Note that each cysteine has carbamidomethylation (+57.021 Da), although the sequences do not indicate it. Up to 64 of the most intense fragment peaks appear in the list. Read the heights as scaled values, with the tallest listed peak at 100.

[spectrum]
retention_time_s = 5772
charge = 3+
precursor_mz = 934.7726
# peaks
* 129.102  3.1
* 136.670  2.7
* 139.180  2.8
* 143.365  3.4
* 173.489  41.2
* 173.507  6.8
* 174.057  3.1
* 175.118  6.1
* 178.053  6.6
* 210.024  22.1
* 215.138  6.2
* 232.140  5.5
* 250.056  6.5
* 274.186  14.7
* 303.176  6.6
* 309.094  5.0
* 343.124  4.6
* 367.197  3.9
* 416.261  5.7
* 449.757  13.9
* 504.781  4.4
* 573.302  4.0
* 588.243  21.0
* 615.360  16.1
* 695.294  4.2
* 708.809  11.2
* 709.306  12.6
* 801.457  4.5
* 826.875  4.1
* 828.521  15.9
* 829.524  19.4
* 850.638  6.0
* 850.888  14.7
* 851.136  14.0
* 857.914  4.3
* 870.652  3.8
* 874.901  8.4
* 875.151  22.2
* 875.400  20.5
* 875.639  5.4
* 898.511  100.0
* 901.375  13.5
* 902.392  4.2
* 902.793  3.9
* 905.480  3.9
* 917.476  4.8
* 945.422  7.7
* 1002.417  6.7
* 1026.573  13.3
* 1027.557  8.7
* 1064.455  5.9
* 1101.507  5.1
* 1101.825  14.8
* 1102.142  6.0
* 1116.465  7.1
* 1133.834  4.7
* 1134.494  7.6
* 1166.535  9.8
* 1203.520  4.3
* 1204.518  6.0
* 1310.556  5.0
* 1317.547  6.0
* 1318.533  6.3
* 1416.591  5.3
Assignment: [Acetyl]-MEERPSETNSNVDSSAQPSVAQLAGR
How sure: 99%
Other contenders: none close
Modified residues: acetylation on the N-terminus
Molecular formula: C112H184N36O46S
Calculated mass: 2801.2886 Da
Error: +2.6 ppm
Bonds covered: 15 of 25
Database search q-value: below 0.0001
Protein: CapZ-interacting protein (Rcsd1, Q3UZA1)
Protein positions: 1-26
Organism: Mus musculus
Neutral mass: 2801.296 Da
Order taken from the database: E2-R4, P5-E7, S10-N11, D13-A16, S19-V20, A21-Q22
Identified fragments: 174.057 b1 | 175.118 y1 | 232.140 y2 | 303.176 y3 | 416.261 y4 | 449.757 y9^2 | 504.781 y10-H2O^2 | 588.243 b4 | 615.360 y6 | 708.809 b12^2 | 709.306 b12^2 isotope | 801.457 y8 | 898.511 y9 | 901.375 b7 | 1002.417 b8 | 1026.573 y10 | 1116.465 b9 | 1317.547 b11 | 1416.591 b12

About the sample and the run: Organism of origin: Mus musculus. The peptides result from digestion with trypsin. The fragmentation method was HCD, and the measurements were made on Orbitrap Fusion Lumos.